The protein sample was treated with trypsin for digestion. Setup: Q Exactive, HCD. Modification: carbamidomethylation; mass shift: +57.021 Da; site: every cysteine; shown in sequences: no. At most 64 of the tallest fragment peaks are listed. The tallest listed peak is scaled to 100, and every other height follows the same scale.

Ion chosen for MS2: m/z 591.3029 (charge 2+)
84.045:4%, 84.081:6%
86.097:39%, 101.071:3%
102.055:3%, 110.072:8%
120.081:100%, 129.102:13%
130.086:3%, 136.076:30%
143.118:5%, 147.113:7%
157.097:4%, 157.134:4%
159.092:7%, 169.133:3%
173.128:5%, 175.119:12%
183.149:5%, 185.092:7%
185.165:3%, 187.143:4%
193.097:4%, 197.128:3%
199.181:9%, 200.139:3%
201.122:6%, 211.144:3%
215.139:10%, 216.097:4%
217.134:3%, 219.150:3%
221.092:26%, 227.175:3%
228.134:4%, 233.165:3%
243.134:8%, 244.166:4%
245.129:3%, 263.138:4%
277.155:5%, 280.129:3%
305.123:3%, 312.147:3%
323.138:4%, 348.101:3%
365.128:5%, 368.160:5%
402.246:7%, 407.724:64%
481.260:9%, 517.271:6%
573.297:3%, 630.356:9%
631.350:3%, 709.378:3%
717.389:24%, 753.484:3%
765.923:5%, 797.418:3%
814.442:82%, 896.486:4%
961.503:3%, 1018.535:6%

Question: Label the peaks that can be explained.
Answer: 120.081 = immonium F | 814.442 = y7 | 407.724 = y7²⁺ | 86.097 = immonium L/I | 136.076 = immonium Y | 221.092 = b2 | 717.389 = y6 | 175.119 = y1 | 630.356 = y5 | 481.260 = y8²⁺ | 185.092 = internal PS | 402.246 = y3 | 517.271 = y4 | 201.122 = internal SL | 1018.535 = y9 | 173.128 = internal SL-CO | 368.160 = b3 | 193.097 = a2 | 228.134 = internal QV | 157.097 = internal PS-CO | 84.045 = immonium Q-NH3 | 961.503 = y8 | 245.129 = internal FP | 797.418 = y7-NH3 | 200.139 = internal QV-CO | 101.071 = immonium Q | 217.134 = internal FP-CO

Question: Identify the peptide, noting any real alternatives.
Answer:
  YGFPSLDQVR (0.99)

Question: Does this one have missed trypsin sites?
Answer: No, none.

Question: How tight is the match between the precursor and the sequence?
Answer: Against the calculated m/z of 591.3011, the error is +3.0 ppm.

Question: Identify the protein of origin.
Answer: Endonuclease (PSYICH_LOCUS10893, A0A9P0GJ32), residues 87 to 96.